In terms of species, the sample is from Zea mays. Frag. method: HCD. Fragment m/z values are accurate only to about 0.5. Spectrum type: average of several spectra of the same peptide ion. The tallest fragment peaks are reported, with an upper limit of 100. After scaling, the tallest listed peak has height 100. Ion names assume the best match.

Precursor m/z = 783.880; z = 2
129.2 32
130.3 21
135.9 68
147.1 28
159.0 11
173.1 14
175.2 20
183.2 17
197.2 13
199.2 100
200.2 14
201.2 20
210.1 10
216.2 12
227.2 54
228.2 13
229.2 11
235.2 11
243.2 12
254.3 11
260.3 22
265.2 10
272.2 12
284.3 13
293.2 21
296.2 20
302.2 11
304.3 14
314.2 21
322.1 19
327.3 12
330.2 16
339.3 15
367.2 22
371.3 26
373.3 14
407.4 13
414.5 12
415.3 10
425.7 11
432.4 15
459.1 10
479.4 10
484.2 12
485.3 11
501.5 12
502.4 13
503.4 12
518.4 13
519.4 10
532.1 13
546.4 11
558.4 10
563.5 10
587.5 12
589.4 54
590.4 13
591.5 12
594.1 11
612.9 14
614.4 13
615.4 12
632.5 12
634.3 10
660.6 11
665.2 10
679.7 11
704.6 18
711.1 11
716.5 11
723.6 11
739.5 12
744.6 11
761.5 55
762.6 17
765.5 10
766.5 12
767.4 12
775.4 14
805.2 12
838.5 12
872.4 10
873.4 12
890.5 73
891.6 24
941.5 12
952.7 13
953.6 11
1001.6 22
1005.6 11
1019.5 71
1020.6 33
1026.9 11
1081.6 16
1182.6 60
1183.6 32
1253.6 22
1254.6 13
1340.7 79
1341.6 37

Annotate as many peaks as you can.
- 147.1: y1
- 260.3: y2
- 518.4: y4
- 589.4: y5
- 761.5: y7
- 890.5: y8
- 1019.5: y9
- 1182.6: y10
- 1253.6: y11
- 1340.7: y12
- 227.2: b2
- 314.2: b3
- 129.2: y1-H2O
- 243.2: y2-NH3
- 371.3: y3-H2O
- 873.4: y8-NH3
- 296.2: b3-H2O
- 367.2: b4-H2O
- 199.2: a2
- 590.4: y5 isotope
- 762.6: y7 isotope
- 891.6: y8 isotope
- 1020.6: y9 isotope
- 1183.6: y10 isotope
- 1254.6: y11 isotope
- 1341.6: y12 isotope

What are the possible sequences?
LLSAYEEGDAEEIK
How sure: 99%

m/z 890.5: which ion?
The peak at m/z 890.5 comes from y8, that is, the last 8 residues (EGDAEEIK), charge 1+.